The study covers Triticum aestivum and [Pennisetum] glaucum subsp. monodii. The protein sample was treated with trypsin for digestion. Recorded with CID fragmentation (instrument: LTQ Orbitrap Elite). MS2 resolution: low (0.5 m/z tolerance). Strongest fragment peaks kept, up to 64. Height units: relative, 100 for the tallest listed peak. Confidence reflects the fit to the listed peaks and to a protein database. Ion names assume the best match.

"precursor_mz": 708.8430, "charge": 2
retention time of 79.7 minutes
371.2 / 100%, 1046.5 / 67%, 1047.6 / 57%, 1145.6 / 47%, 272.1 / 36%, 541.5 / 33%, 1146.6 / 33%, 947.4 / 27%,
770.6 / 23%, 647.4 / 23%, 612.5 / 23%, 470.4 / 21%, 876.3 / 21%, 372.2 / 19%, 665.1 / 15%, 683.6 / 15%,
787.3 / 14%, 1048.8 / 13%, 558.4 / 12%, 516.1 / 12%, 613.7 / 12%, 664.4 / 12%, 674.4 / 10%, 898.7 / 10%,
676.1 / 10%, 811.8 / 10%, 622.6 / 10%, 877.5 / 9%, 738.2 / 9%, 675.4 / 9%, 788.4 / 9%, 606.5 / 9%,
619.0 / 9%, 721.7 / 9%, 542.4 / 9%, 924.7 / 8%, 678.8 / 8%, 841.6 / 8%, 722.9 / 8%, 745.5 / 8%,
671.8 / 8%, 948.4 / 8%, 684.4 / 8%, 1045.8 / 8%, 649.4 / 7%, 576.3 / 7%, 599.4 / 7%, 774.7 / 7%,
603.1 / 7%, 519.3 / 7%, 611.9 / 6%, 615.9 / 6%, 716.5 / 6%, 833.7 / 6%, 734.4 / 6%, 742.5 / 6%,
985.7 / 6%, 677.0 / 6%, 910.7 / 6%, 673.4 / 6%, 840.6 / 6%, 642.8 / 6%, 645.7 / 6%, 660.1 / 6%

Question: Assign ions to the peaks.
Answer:
272.1 → y2
371.2 → y3
470.4 → y4
541.5 → y5
612.5 → y6
683.6 → y7
770.6 → y8
841.6 → y9
898.7 → y10
985.7 → y11
622.6 → y13++
519.3 → b4
576.3 → b5
647.4 → b6
734.4 → b7
876.3 → b9
947.4 → b10
1046.5 → b11
1145.6 → b12
558.4 → b5-H2O
716.5 → b7-H2O
787.3 → b8-H2O
372.2 → y3 13C
542.4 → y5 13C
613.7 → y6 13C
684.4 → y7 13C
788.4 → b8-H2O 13C
877.5 → b9 13C
948.4 → b10 13C
1047.6 → b11 13C
1146.6 → b12 13C

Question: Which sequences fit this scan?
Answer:
  [+42.0106]-MEESGASAAAVVPR: 99%

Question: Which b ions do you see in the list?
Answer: b4, b5, b6, b7, b9, b10, b11 and b12.

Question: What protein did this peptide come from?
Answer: Cyanate lyase C-terminal domain-containing protein (LOC123045158, A0A3B5XY56, Triticum aestivum), residues 1 to 14; number of other genes with the same peptide: 1.

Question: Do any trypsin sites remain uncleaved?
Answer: The peptide contains none.